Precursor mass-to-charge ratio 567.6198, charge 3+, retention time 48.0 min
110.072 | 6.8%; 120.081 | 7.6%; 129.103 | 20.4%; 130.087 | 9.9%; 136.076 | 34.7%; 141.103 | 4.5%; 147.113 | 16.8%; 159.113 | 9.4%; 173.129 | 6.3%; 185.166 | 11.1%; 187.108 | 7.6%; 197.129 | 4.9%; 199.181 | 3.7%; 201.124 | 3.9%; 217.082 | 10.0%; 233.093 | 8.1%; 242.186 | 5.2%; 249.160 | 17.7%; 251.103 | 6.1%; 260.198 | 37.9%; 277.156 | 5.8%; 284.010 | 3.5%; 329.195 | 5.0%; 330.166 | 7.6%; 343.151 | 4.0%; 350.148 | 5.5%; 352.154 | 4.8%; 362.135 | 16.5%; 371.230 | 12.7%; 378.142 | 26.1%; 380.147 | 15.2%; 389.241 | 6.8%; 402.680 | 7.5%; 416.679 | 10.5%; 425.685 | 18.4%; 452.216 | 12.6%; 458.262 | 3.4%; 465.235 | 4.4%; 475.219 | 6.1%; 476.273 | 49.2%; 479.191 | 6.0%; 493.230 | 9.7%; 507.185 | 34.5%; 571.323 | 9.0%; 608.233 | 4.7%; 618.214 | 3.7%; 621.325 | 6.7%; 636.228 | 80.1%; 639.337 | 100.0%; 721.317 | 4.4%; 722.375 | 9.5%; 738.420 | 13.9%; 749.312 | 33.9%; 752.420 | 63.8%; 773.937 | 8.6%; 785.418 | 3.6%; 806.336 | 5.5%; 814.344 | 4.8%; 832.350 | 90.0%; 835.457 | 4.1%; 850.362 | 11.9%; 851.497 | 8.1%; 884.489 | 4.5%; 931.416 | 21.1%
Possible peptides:
1) (pyro)-QEHEELTVLYSELK: 99%
Mods: cyclisation to pyroglutamate on the N-terminus; Calculated mass: 1699.8305 Da; Error: +4.2 ppm; Protein match: Fc receptor-like protein 3 (FCRL3, Q96P31); Protein's organism: Homo sapiens; Precursor neutral mass: 1699.838 Da; Residues the ladder does not order: Q1-H3
Annotation: 639.337 = y5 | 832.350 = b7-H2O | 636.228 = b5 | 752.420 = y6 | 476.273 = y4 | 260.198 = y2 | 136.076 = immonium Y | 507.185 = b4 | 749.312 = b6 | 378.142 = b3 | 931.416 = b8-H2O | 129.103 = y1-H2O | 425.685 = b7²⁺ | 249.160 = int LY-CO | 147.113 = y1 | 362.135 = int YSE-H2O | 380.147 = int YSE | 371.230 = y3-H2O | 850.362 = b7 | 416.679 = b7-H2O²⁺ | 217.082 = int SE | 130.087 = y1-NH3 | 493.230 = int LYSE | 722.375 = y12-NH3²⁺ | 851.497 = y7 | 233.093 = int YS-H2O | 330.166 = int SEL | 110.072 = immonium H | 389.241 = y3 | 621.325 = y5-H2O | 173.129 = int TV-CO | 251.103 = int YS | 475.219 = b8²⁺ | 479.191 = a4 | 277.156 = int LY | 350.148 = a3 | 242.186 = y2-H2O | 608.233 = a5 | 721.317 = a6 | 201.124 = int TV | 618.214 = b5-H2O | 458.262 = y4-H2O

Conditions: The origin of the sample is Homo sapiens. Fragmented using HCD.